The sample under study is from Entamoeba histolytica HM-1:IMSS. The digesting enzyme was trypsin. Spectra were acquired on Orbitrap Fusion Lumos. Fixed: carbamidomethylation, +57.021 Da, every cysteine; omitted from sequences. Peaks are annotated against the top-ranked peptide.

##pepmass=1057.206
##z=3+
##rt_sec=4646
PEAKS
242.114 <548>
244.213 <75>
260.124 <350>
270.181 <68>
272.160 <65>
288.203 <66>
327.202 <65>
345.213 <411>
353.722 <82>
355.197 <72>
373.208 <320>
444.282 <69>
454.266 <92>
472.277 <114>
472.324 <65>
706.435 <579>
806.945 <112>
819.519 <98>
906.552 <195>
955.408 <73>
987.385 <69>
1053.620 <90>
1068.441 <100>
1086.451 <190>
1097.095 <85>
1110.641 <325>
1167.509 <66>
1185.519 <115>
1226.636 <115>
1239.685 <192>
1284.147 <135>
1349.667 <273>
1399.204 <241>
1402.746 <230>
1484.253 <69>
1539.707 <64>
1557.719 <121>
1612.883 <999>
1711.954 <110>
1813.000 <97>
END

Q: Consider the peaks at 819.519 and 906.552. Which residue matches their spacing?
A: Peak-to-peak difference 87.033; matches serine (S), residue mass 87.032.

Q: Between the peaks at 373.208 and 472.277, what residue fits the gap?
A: Peak-to-peak difference 99.069; matches valine (V), residue mass 99.068.

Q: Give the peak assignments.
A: 288.20 [y2 +LR], 472.32 [y4 +AI], 706.44 [y6 +PH], 353.72 [y6²⁺], 819.52 [y7 +L], 906.55 [y8 +S], 1053.62 [y9 +F], 1110.64 [y10 +G], 1239.69 [y11 +E], 1402.75 [y12 +Y], 1612.88 [y14 +PI], 806.95 [y14²⁺], 1711.95 [y15 +V], 1813.00 [y16 +T], 1097.10 [y20²⁺], 1226.64 [y23²⁺ +SGD], 1284.15 [y24²⁺ +D], 1399.20 [y26²⁺ +VM], 1484.25 [y28²⁺ +GI], 260.12 [b3 +TTG], 373.21 [b4 +I], 472.28 [b5 +V], 1557.72 [b16], 242.11 [b3-H2O], 355.20 [b4-H2O], 454.27 [b5-H2O], 1539.71 [b16-H2O], 345.21 [a4], 444.28 [a5], 270.18 [internal GIV], 272.16 [internal TGI]

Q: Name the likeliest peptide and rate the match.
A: TTGIVMDSGDGVSHTVPIYEGFSLPHAILR
Confidence in the match: 0.99
Lower-ranked matches: none in contention

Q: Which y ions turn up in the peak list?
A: y2, y4, y6, y7, y8, y9, y10, y11, y12, y14, y15, y16, y20, y23, y24, y26 and y28.

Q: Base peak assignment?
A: It is y14 at m/z 1612.883: the last 14 residues (PIYEGFSLPHAILR), charge 1+.

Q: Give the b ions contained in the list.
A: b3, b4, b5 and b16.

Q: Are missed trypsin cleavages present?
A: Zero missed sites.